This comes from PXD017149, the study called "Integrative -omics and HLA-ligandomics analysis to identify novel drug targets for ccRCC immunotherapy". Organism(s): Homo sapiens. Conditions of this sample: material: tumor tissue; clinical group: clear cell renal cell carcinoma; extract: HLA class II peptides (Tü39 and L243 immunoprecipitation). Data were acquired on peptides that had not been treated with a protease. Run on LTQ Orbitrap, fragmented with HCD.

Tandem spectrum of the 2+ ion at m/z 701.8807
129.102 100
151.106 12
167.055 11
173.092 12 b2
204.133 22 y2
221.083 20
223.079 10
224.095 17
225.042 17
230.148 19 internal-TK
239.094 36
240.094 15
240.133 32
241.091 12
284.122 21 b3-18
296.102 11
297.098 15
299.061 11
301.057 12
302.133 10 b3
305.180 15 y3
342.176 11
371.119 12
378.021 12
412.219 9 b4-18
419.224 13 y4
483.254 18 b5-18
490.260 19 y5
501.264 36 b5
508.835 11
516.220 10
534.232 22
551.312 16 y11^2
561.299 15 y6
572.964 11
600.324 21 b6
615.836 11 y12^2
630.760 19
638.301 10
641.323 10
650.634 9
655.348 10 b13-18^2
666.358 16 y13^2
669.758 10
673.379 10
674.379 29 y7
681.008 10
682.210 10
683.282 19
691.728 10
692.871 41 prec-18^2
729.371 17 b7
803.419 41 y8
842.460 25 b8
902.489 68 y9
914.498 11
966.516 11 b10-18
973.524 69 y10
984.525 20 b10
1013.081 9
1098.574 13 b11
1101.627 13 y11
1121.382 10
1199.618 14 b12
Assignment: ATEKAVELAANTKG, probability 0.99
Molecular formula: C59H103N17O22; Error: +0.3 ppm; Share of listed intensity explained: 53%; Cleavages seen: 12 of 13; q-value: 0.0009; Source protein: Transketolase (TKT, P29401); Location: 453-466; Stretches of unproven order: K13-G14